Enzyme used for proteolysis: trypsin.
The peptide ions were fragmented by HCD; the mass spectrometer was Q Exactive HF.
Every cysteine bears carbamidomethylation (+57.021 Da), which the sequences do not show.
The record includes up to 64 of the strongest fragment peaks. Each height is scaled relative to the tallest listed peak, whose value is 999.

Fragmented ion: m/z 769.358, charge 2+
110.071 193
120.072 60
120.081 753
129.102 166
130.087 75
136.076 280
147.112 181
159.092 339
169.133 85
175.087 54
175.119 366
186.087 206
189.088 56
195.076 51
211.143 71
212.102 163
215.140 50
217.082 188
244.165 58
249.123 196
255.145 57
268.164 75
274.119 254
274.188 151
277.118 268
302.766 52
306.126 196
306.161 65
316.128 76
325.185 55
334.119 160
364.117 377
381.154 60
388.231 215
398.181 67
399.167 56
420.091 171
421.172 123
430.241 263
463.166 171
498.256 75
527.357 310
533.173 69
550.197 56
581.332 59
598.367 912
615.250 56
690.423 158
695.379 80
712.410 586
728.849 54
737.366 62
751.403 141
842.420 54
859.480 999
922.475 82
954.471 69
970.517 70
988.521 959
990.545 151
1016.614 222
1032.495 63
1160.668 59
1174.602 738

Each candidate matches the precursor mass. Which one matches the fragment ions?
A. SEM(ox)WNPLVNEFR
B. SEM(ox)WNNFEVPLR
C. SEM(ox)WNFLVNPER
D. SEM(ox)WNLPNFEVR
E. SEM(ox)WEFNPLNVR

Best fit: E
Ion types: b and y; matched: 6 for A, 6 for B, 6 for C, 7 for D and 12 for E.

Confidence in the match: 0.99
Marked peaks:
| m/z | ion |
|---|---|
| 175.119 | y1 |
| 274.188 | y2 |
| 388.231 | y3 |
| 598.367 | y5 |
| 712.410 | y6 |
| 859.480 | y7 |
| 430.241 | y7²⁺ |
| 988.521 | y8 |
| 1174.602 | y9 |
| 217.082 | b2 |
| 364.117 | b3 |
| 550.197 | b4 |
| 695.379 | y6-NH3 |
| 970.517 | y8-H2O |
| 189.088 | a2 |
| 211.143 | internal PL |
| 212.102 | internal NP |
| 249.123 | internal EF-CO |
| 277.118 | internal EF |
| 306.126 | internal M(ox)W-CO |
| 316.128 | internal WE |
| 325.185 | internal NPL |
| 334.119 | internal M(ox)W |
| 463.166 | internal EM(ox)W |
| 120.081 | imm. F |
| 159.092 | imm. W |